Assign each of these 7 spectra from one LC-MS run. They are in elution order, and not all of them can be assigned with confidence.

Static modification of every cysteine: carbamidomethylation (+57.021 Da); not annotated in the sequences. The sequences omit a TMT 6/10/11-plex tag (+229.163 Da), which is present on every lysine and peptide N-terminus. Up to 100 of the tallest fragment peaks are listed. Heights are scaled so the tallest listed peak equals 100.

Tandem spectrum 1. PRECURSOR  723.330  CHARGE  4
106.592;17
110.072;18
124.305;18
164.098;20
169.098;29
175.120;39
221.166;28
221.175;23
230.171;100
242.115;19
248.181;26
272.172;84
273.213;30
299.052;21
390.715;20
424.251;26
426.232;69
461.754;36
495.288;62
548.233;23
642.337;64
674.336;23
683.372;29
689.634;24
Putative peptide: GHAPSTAAPAPS[+79.9663]PAPM[+15.9949]SSSVQSDEER via the M+1 peak [30%]; else GHAPSTAAPAPSPAPM[+15.9949]SSSVQS[+79.9663]DEER via the M+1 peak [30%]; else GHAPSTAAPAPSPAPM[+15.9949]SSS[+79.9663]VQSDEER via the M+1 peak [10%]; else GHAPSTAAPAPSPAPM[+15.9949]SS[+79.9663]SVQSDEER via the M+1 peak [10%]
Measured neutral mass: 2889.291 Da (M+1 peak)
Fragment ions, taking the likeliest candidate: 110.072: immonium H; 175.120: y(1); 230.171: whole tag; 390.715: b(6)^2; 424.251: b(2); 426.232: b(7)^2; 461.754: b(8)^2; 495.288: b(3); 548.233: y(4)

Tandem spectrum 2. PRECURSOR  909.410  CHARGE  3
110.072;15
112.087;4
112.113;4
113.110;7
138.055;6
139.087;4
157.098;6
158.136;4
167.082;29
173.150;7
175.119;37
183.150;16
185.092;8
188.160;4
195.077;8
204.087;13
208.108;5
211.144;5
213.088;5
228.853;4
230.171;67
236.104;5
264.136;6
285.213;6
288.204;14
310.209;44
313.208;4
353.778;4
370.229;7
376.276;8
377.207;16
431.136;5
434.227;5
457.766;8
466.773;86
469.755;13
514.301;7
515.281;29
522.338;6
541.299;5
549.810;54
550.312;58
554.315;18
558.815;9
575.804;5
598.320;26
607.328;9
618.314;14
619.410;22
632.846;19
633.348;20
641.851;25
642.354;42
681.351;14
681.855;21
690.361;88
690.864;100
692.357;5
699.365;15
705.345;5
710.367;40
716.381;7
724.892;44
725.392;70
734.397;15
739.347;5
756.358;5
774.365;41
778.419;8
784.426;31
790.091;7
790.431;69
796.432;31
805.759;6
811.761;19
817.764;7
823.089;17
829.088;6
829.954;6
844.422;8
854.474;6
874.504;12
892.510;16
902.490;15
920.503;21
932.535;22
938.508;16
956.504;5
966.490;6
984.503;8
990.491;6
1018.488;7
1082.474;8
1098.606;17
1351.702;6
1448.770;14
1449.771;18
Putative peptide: M[+15.9949]GPSSS[+79.9663]PIPS[+79.9663]PSPS[+79.9663]PTDSKR [80%]; else M[+15.9949]GPSSS[+79.9663]PIPS[+79.9663]PS[+79.9663]PSPTDSKR [10%]; else M[+15.9949]GPSSS[+79.9663]PIPSPS[+79.9663]PS[+79.9663]PTDSKR [10%]
From protein: Protein kinase C gamma type (Prkcg, P63318)
Position in protein: 317-336
Protein's organism: Mus musculus
Measured neutral mass: 2725.208 Da
Fragment ions, taking the likeliest candidate: 112.087: immonium R-NH3; 175.119: y(1); 230.171: whole tag; 310.209: y(3)^2; 370.229: b(2)-CH4SO; 377.207: b(1); 434.227: b(2); 457.766: y(6)-H2O^2; 466.773: y(6)^2; 549.810: y(8)-H3PO4^2; 550.312: y(8)-H3PO4^2 isotope; 554.315: b(4)-CH4SO; 618.314: b(4); 619.410: y(3); 641.851: y(10)-H3PO4^2; 705.345: b(5); 774.365: b(6)-H3PO4; 932.535: y(6); 984.503: b(8)-H3PO4; 1018.488: b(8)-CH4SO; 1082.474: b(8); 1098.606: y(8)-H3PO4

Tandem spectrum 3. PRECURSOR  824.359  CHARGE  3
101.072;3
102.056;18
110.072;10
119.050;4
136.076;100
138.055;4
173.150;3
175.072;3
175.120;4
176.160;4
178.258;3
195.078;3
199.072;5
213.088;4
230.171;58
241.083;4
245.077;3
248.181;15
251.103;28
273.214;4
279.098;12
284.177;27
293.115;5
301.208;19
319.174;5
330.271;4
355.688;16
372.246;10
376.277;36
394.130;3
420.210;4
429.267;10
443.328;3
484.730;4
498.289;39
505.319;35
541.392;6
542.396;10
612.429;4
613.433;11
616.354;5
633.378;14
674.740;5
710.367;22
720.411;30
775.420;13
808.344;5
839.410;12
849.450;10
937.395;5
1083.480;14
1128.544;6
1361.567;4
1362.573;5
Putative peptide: AAGS[+79.9663]PDEEDYDYESQEK [99%]
Monoisotopic mass: 2470.0467 Da
Explained intensity: 74%
Cleavages seen: 10 of 16
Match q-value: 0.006
From protein: Microtubule-associated protein 1B (Map1b, P14873)
Position in protein: 1874-1890
Protein's organism: Mus musculus
Measured neutral mass: 2470.055 Da
Cleavage: one end was not made by the enzyme
Fragment ions: 101.072: immonium Q; 102.056: immonium E; 136.076: immonium Y; 213.088: internal PD; 230.171: whole tag; 245.077: internal DE; 251.103: internal DY-CO; 273.214: a(1); 279.098: internal DY; 293.115: internal YE; 301.208: b(1); 372.246: b(2); 376.277: y(1); 429.267: b(3); 498.289: b(4)-H3PO4; 505.319: y(2); 616.354: y(3)-NH3; 633.378: y(3); 710.367: b(6)-H3PO4; 720.411: y(4); 808.344: b(6); 839.410: b(7)-H3PO4; 849.450: y(5); 937.395: b(7); 1083.480: b(9)-H3PO4; 1361.567: b(11)-H3PO4; 1362.573: b(11)-H3PO4 isotope

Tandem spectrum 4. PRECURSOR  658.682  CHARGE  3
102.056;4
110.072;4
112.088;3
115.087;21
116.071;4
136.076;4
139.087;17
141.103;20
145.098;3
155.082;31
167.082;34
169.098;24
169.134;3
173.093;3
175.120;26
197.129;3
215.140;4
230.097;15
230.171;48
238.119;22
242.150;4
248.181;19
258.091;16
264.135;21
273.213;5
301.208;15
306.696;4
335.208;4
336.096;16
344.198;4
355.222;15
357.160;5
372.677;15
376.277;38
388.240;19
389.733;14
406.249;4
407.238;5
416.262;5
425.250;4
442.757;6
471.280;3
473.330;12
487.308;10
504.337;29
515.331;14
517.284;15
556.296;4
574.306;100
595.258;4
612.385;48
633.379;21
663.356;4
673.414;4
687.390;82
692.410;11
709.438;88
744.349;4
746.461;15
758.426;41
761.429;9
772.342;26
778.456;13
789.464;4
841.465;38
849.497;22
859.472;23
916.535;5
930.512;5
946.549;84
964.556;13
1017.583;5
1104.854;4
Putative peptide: ASQ[+0.9840]GLAT[+79.9663]APASPPVLQR [75%]
Measured neutral mass: 1973.024 Da
Fragment ions: 112.088: immonium R-NH3; 141.103: internal AP-CO; 169.098: internal AP; 169.134: internal PV-CO; 175.120: y(1); 197.129: internal PV; 230.171: whole tag; 242.150: internal LQ; 273.213: a(1); 301.208: b(1); 306.696: y(5)^2; 355.222: y(6)^2; 388.240: b(2); 389.733: y(7)-H2O^2; 416.262: y(3); 425.250: y(8)-H2O^2; 515.331: y(4); 517.284: b(3); 556.296: b(4)-H2O; 574.306: b(4); 612.385: y(5); 687.390: b(5); 692.410: y(6)-NH3; 709.438: y(6); 758.426: b(6); 778.456: y(7)-H2O; 841.465: b(7)-H3PO4; 849.497: y(8)-H2O; 946.549: y(9)-H2O; 964.556: y(9); 1017.583: y(10)-H2O

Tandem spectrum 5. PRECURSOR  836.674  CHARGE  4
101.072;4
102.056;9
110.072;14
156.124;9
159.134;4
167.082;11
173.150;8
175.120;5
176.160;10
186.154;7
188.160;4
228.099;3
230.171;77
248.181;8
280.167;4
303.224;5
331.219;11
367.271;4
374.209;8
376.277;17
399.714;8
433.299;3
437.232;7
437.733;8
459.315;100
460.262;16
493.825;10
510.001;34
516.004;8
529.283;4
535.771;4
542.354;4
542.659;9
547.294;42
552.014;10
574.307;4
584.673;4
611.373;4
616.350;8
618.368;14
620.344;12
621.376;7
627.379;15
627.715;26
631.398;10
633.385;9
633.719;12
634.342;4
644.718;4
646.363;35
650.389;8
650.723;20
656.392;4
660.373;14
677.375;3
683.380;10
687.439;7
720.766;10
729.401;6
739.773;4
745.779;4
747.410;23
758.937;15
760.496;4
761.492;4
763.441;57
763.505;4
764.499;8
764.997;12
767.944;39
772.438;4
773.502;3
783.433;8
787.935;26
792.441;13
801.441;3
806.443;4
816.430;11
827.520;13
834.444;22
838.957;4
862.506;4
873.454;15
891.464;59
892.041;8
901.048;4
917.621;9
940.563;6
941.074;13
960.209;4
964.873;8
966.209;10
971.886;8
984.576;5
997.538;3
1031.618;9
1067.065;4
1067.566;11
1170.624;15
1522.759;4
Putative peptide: TESVTSGPLS[+79.9663]PEGS[+79.9663]PSKS[+79.9663]PSKK [95%]
Monoisotopic mass: 3342.6574 Da
Explained intensity: 44%
Cleavages seen: 11 of 21
From protein: Beta-adducin (Add2, Q9QYB8)
Position in protein: 683-704
Protein's organism: Mus musculus
Measured neutral mass: 3342.667 Da
Fragment ions: 102.056: immonium E; 230.171: whole tag; 303.224: a(1); 331.219: b(1); 367.271: y(2)^2; 376.277: y(1); 459.315: y(4)^2; 460.262: b(2); 493.825: y(5)-H3PO4^2; 529.283: b(3)-H2O; 542.354: internal PSK; 542.659: y(8)^3; 547.294: b(3); 618.368: a(4); 646.363: b(4); 729.401: b(5)-H2O; 747.410: b(5); 764.499: y(8)-H3PO4^2; 764.997: y(8)-H3PO4^2 isotope; 806.443: a(6); 816.430: b(6)-H2O; 834.444: b(6); 873.454: b(7)-H2O; 891.464: b(7); 917.621: y(4); 1170.624: b(10)-H3PO4

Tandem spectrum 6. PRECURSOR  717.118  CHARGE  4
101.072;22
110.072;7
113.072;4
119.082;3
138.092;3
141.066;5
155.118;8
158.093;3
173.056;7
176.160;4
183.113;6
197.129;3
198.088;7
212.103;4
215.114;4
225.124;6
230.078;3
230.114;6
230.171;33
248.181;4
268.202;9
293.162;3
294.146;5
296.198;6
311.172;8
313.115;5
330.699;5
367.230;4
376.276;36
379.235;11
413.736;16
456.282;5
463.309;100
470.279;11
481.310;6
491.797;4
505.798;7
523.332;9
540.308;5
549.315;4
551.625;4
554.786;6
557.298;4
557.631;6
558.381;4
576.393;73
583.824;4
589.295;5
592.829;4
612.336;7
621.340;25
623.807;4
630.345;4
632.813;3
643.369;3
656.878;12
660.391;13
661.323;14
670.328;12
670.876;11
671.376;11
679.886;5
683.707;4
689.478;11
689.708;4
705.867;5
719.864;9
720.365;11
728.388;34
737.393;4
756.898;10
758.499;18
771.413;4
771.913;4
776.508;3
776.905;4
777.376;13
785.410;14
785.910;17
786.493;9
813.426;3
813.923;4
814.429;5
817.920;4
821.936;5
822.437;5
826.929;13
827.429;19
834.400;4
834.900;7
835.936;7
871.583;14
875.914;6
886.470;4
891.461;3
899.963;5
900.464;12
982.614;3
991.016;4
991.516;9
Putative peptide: HRHPS[+79.9663]LASSGVN[+0.9840]GGTQLS[+79.9663]ILSK [90%]
Monoisotopic mass: 2864.4353 Da
Explained intensity: 71%
Cleavages seen: 14 of 21
From protein: Pituitary adenylate cyclase-activating polypeptide type I receptor (Adcyap1r1, P70205)
Position in protein: 458-479
Protein's organism: Mus musculus
Measured neutral mass: 2864.443 Da
Fragment ions: 101.072: immonium Q; 110.072: immonium H; 173.056: internal N[+0.9840]G; 212.103: internal TQ-H2O; 230.078: internal N[+0.9840]GG; 230.114: internal TQ; 230.171: whole tag; 330.699: b(3)^2; 367.230: b(1); 376.276: y(1); 413.736: b(5)-H3PO4^2; 463.309: y(2); 470.279: b(6)-H3PO4^2; 505.798: b(7)-H3PO4^2; 523.332: b(2); 540.308: y(7)-H2O^2; 549.315: y(7)^2; 554.786: b(7)^2; 558.381: y(3)-H2O; 576.393: y(3); 589.295: b(8)-H2O^2; 592.829: b(9)-H3PO4^2; 621.340: b(10)-H3PO4^2; 632.813: b(9)-H2O^2; 643.369: b(3)-NH3; 660.391: b(3); 661.323: b(10)-H2O^2; 670.328: b(10)^2; 670.876: b(11)-H3PO4^2; 671.376: b(11)-H3PO4^2 isotope; 689.478: y(4); 719.864: b(11)^2; 720.365: b(11)^2 isotope; 728.388: b(12)-H3PO4^2; 756.898: b(13)-H3PO4^2; 758.499: y(5)-H3PO4; 777.376: b(12)^2; 785.410: b(14)-H3PO4^2; 785.910: b(14)-H3PO4^2 isotope; 826.929: y(14)-H2O^2; 827.429: y(14)-H2O^2 isotope; 834.400: b(14)^2; 834.900: b(14)^2 isotope; 835.936: y(14)^2; 871.583: y(6)-H3PO4; 875.914: b(15)-H2O^2; 899.963: b(16)-H3PO4^2

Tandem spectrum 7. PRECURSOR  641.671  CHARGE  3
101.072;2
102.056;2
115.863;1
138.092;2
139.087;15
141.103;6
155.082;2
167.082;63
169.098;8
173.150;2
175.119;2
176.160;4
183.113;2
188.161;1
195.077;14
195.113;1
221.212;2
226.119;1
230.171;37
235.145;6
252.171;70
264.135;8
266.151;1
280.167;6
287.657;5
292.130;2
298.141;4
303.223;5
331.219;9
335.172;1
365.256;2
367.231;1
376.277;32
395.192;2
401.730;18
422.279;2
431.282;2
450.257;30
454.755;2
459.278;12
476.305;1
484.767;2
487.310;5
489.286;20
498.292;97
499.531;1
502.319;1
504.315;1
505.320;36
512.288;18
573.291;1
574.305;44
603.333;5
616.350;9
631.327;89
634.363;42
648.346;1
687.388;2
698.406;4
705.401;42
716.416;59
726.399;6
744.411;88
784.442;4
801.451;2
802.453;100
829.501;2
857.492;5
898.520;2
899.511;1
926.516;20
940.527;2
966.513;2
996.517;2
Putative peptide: TQN[+0.9840]GLLS[+79.9663]PPAEEK [90%]
Monoisotopic mass: 1921.9804 Da
Explained intensity: 66%
Cleavages seen: 12 of 12
From protein: Adenylate cyclase type 9 (Adcy9, P51830)
Position in protein: 672-684
Protein's organism: Mus musculus
Measured neutral mass: 1921.991 Da
Fragment ions: 101.072: immonium Q; 102.056: immonium E; 141.103: internal PA-CO; 169.098: internal PA; 195.113: internal PP; 230.171: whole tag; 266.151: internal PPA; 298.141: internal PAE; 303.223: a(1); 331.219: b(1); 376.277: y(1); 395.192: internal PPAE; 401.730: y(5)^2; 431.282: a(2); 450.257: y(6)^2; 459.278: b(2); 484.767: y(7)-H3PO4^2; 487.310: y(2)-H2O; 505.320: y(2); 574.305: b(3); 603.333: a(4); 616.350: y(3)-H2O; 631.327: b(4); 634.363: y(3); 687.388: y(4)-H2O; 705.401: y(4); 716.416: a(5); 726.399: b(5)-H2O; 744.411: b(5); 784.442: y(5)-H2O; 802.453: y(5); 829.501: a(6); 857.492: b(6); 899.511: y(6); 926.516: b(7)-H3PO4

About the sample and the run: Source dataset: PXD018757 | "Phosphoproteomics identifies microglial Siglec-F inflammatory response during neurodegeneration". Sample origin: Mus musculus. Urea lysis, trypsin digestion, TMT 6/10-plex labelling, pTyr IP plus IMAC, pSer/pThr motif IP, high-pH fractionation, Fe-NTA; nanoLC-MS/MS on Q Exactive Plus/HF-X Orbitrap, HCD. Conditions of this sample: method: TMT labelled, phosphopeptide enrichment, LC-MS/MS. Peptides were generated by digestion with trypsin. Fragmentation | HCD.